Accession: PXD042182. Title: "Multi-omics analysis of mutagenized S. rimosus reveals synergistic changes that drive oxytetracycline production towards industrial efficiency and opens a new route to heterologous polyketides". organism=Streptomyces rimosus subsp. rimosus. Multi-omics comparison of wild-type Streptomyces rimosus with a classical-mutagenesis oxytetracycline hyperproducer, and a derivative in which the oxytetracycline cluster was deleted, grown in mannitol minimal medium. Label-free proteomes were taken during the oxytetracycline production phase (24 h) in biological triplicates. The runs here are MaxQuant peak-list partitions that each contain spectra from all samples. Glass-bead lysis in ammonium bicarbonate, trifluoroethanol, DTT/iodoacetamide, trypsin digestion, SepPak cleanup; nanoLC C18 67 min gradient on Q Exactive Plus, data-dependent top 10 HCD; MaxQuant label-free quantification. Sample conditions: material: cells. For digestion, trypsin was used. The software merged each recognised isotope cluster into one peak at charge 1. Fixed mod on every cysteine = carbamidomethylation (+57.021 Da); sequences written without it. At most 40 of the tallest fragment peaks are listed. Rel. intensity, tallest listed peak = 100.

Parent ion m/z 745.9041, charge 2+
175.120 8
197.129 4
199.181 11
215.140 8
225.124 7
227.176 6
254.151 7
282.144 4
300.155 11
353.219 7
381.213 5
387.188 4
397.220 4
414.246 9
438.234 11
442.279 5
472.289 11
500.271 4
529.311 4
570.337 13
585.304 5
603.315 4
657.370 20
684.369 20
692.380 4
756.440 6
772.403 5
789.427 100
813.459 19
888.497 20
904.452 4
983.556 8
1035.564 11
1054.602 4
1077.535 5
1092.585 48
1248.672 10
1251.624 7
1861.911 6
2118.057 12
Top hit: ELGVGFVPYSPLGR
Estimated probability: 0.99
Modified residues: none | Error: +0.5 ppm | Matched intensity: 64% | Bonds covered: 10 of 13 | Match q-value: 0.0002 | Organism: Streptomyces rimosus | Order not shown by the fragments: E1-L2, P11-G13
Peak identities: 175.120 [y1], 197.129 [VP internal], 215.140 [a2], 225.124 [b2-H2O], 282.144 [b3-H2O], 300.155 [b3], 381.213 [b4-H2O], 438.234 [b5-H2O], 442.279 [y4], 529.311 [y5], 585.304 [b6-H2O], 603.315 [b6], 684.369 [b7-H2O], 692.380 [y6], 772.403 [y7-NH3], 789.427 [y7], 888.497 [y8], 1035.564 [y9], 1092.585 [y10], 1248.672 [y12]